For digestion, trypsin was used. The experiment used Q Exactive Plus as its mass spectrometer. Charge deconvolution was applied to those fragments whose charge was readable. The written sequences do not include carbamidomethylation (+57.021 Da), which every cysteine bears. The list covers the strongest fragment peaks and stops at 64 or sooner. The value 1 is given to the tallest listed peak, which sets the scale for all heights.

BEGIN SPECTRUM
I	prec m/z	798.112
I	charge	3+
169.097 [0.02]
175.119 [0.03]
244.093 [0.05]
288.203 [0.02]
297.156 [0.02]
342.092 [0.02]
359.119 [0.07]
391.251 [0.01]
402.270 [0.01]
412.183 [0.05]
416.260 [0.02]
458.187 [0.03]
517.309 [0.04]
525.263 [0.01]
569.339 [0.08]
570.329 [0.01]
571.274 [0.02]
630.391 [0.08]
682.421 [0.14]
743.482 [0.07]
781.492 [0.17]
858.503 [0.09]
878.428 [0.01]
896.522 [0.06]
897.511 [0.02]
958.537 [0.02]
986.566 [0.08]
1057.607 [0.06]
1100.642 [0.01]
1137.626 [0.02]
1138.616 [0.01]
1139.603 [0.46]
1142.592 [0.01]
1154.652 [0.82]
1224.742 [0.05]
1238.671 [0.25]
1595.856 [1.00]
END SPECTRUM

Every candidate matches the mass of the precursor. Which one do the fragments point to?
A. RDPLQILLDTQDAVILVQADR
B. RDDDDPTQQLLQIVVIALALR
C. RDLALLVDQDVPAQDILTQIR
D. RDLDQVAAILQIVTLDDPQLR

Answer: C, RDLALLVDQDVPAQDILTQIR.

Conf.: 99%
Annotation: 169.097: int. PA; 175.119: y1; 244.093: int. DQ; 288.203: y2; 297.156: int. PAQ; 359.119: int. DQD; 391.251: b7++; 412.183: int. PAQD; 416.260: y3; 458.187: int. VDQD; 517.309: y4; 525.263: int. PAQDI; 569.339: b5; 630.391: y5; 682.421: b6; 743.482: y6; 781.492: b7; 858.503: y7; 896.522: b8; 986.566: y8; 1057.607: y9; 1137.626: y10-NH3; 1139.603: b10; 1154.652: y10; 1238.671: b11